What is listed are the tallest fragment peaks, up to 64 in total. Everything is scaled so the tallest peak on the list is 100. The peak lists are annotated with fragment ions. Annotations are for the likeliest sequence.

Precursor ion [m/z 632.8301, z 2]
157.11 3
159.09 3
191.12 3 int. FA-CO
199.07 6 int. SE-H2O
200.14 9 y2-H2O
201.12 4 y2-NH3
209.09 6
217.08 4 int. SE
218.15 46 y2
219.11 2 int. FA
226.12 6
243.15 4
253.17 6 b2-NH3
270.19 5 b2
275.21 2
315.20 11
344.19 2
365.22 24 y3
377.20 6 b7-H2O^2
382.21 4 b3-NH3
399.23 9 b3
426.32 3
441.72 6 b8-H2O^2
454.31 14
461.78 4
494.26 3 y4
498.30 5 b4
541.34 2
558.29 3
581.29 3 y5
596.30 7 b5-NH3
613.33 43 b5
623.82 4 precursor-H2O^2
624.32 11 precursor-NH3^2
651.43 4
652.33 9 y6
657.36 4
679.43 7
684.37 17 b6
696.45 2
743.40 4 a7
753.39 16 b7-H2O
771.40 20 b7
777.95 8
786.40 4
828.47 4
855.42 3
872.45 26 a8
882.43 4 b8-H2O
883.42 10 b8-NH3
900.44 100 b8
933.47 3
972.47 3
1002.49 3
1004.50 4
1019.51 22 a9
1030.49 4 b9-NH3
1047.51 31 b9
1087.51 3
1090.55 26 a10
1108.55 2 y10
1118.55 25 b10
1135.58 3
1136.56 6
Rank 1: RLEVDASEFAK
Assignment confidence: 99%
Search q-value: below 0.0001; Source protein: Beta sliding clamp (dnaN, Q5LWV3); Protein's organism: Ruegeria pomeroyi

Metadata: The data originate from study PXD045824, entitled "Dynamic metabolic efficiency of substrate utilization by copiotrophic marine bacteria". Species listed for the study: Alteromonas macleodii and Ruegeria pomeroyi DSS-3. Experimental condition: strain: DSS-3; material: cells; medium: glucose + acetate. The peptides result from digestion with trypsin. The instrument used was Orbitrap Fusion.